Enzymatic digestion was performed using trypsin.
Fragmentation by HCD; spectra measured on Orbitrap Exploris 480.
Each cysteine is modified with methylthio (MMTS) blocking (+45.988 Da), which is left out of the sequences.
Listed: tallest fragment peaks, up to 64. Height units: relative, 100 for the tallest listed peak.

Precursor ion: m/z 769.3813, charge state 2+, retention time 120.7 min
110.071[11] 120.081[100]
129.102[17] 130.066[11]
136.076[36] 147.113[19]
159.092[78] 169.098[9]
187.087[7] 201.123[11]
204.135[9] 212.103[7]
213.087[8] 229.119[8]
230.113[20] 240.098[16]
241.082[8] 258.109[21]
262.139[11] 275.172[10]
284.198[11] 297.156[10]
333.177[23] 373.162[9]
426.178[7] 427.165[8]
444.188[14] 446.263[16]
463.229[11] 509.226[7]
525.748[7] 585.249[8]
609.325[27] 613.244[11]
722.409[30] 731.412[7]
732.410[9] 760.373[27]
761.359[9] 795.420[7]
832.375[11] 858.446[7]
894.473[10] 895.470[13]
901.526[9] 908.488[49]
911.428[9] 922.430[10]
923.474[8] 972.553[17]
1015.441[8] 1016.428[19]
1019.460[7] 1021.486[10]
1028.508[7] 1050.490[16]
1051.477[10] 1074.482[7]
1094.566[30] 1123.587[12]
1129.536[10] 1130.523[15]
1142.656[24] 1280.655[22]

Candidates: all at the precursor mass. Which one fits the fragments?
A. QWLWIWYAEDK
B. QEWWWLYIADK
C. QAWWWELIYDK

Answer B: QEWWWLYIADK.

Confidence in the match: very strong, 99%
What each peak is: 129.102 is y1-H2O | 136.076 is immonium Y | 147.113 is y1 | 159.092 is immonium W | 230.113 is a2 | 240.098 is b2-H2O | 241.082 is b2-NH3 | 258.109 is b2 | 262.139 is y2 | 333.177 is y3 | 426.178 is b3-H2O | 427.165 is b3-NH3 | 444.188 is b3 | 446.263 is y4 | 609.325 is y5 | 613.244 is b4-NH3 | 722.409 is y6 | 760.373 is precursor-H2O^2 | 908.488 is y7 | 911.428 is b6-H2O | 1074.482 is b7-H2O | 1094.566 is y8 | 1280.655 is y9